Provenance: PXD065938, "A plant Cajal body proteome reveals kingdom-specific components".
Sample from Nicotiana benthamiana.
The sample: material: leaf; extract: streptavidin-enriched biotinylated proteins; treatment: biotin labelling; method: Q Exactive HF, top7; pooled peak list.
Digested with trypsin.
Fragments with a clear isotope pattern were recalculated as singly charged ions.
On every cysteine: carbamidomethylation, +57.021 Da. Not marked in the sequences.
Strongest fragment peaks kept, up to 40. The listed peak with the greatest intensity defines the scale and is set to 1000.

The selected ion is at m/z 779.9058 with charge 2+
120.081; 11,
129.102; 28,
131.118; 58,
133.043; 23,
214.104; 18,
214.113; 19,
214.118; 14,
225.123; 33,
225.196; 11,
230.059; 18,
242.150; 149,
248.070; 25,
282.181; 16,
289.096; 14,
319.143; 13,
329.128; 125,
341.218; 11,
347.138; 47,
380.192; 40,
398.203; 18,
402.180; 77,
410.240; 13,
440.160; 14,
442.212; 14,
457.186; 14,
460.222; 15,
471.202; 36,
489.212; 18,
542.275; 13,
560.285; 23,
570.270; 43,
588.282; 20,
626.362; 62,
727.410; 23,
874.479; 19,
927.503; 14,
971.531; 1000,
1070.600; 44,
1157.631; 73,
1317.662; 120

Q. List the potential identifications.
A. LQCSVPFTPVTGPR 0.99

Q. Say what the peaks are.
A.
| m/z | ion |
|---|---|
| 120.08 | imm. F |
| 133.04 | imm. C(cam) |
| 225.12 | b(2)-17 |
| 230.06 | int CS-18 |
| 242.15 | b(2) |
| 248.07 | int CS |
| 289.10 | int QC |
| 329.13 | int CSV-18 |
| 347.14 | int CSV |
| 402.18 | b(3) |
| 471.20 | b(4)-18 |
| 489.21 | b(4) |
| 560.29 | a(5) |
| 570.27 | b(5)-18 |
| 588.28 | b(5) |
| 626.36 | y(6) |
| 727.41 | y(7) |
| 874.48 | y(8) |
| 971.53 | y(9) |
| 1070.60 | y(10) |
| 1157.63 | y(11) |
| 1317.66 | y(12) |

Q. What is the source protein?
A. Uncharacterized protein LOC104239125 (LOC104239125, A0A1U7XM47, Nicotiana sylvestris), residues 183 to 196 (not unique: other genes encoding it, 2).

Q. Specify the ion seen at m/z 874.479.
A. m/z 874.479 = y(8); the last 8 residues (FTPVTGPR), charge 1+.